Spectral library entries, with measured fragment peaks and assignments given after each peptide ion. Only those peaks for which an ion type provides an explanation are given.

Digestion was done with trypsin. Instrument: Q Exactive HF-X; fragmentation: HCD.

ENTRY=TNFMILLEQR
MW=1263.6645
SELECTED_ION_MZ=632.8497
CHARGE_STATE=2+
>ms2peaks
> 120.082/28 = imm. F
> 175.121/10 = y_1
> 199.183/100 = int. IL-CO
> 216.101/75 = b_2
> 227.178/40 = int. IL
> 303.181/19 = y_2
> 363.171/48 = b_3
> 432.226/17 = y_3
> 494.213/8 = b_4
> 545.311/28 = y_4
> 658.396/66 = y_5
> 771.482/57 = y_6
> 902.523/42 = y_7
> 1049.594/39 = y_8
Match confidence: confident

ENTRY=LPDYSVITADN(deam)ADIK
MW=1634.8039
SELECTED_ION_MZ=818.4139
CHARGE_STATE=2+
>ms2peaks
> 129.104/66 = y_1-H2O
> 130.088/46 = y_1-NH3
> 136.077/53 = imm. Y
> 147.115/100 = y_1
> 260.200/67 = y_2
> 326.176/50 = b_3
> 376.154/60 = int. PDY
> 446.268/37 = y_4
> 561.298/37 = y_5
> 657.334/32 = b_6-H2O
> 848.415/63 = y_8
> 960.511/48 = b_9
> 961.501/86 = y_9
> 1060.567/29 = y_10
> 1147.606/43 = y_11
Match confidence: fairly confident